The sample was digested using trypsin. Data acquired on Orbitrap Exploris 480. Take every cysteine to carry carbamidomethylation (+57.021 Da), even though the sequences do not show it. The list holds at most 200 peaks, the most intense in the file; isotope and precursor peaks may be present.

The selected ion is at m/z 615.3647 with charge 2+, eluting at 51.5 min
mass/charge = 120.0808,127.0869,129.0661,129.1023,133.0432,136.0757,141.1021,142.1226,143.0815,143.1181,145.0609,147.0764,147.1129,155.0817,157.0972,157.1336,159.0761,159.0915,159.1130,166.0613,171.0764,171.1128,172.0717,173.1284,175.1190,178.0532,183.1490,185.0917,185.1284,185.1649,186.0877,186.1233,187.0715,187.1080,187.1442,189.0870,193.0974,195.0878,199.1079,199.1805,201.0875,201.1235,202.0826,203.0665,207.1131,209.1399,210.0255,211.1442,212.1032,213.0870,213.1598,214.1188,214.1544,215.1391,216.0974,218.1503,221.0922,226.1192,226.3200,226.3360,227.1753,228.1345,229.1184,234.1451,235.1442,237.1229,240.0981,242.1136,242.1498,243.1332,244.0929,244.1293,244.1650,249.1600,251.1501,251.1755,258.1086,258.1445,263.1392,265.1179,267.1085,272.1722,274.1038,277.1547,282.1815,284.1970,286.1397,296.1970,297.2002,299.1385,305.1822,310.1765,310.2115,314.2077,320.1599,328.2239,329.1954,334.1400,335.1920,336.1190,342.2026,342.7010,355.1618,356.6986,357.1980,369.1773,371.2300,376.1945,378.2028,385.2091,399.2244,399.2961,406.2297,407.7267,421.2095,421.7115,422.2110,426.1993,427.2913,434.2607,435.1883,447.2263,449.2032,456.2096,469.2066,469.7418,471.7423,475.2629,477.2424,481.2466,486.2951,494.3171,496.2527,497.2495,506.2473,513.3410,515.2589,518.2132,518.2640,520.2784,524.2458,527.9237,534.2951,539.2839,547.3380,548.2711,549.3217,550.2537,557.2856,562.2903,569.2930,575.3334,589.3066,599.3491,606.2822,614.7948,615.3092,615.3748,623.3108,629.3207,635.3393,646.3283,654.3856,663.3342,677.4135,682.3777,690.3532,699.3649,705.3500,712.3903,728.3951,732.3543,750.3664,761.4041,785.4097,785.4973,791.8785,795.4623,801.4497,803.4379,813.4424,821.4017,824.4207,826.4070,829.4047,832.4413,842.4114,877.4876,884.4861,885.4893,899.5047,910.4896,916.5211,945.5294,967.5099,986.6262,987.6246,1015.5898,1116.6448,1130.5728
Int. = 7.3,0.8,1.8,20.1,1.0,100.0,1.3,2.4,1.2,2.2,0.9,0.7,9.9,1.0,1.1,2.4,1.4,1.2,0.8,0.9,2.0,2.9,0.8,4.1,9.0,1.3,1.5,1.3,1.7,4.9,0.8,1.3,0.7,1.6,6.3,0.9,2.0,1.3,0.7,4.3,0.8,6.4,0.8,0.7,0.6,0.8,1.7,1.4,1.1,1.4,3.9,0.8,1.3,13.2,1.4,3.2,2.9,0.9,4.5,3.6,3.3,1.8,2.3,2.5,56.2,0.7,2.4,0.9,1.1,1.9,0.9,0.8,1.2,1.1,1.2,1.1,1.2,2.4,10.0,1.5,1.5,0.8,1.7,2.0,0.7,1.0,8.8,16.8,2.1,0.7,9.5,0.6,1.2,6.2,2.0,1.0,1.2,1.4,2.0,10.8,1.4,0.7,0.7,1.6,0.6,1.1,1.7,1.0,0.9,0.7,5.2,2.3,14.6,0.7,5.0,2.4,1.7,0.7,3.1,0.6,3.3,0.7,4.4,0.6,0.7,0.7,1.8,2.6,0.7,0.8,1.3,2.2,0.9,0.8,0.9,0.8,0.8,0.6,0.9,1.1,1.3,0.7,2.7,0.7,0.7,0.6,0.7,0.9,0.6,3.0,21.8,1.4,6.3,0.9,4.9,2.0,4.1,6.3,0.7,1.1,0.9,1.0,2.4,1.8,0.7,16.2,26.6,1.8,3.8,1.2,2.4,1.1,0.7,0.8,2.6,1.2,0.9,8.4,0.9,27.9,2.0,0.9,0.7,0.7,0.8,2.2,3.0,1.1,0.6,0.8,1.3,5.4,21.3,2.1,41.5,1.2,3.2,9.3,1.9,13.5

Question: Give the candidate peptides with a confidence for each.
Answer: LTVLITNSNVR
Certainty: secure, 99%

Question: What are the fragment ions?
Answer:
175.12 y_1
187.14 a_2
215.14 b_2
296.20 b_3-H2O
297.20 b_3-H2O iso1
310.21 int(LIT-H2O)
314.21 b_3
328.22 int(LIT)
399.30 a_4
427.29 b_4
475.26 y_4
589.31 y_5
690.35 y_6
803.44 y_7
916.52 y_8
1015.59 y_9
1116.64 y_10
Likely interfering peptide: VYGDIIYTSAK, 2+, precursor 615.32. Ions: y_1 147.11, y_2 218.15, b_2 263.14, y_3 305.18, b_3 320.16, y_4 406.23, b_4 435.19, b_5 548.27, y_5 569.29, y_6 682.38, y_7 795.46, b_7 824.42, y_8 910.49, y_9 967.51, y_10 1130.57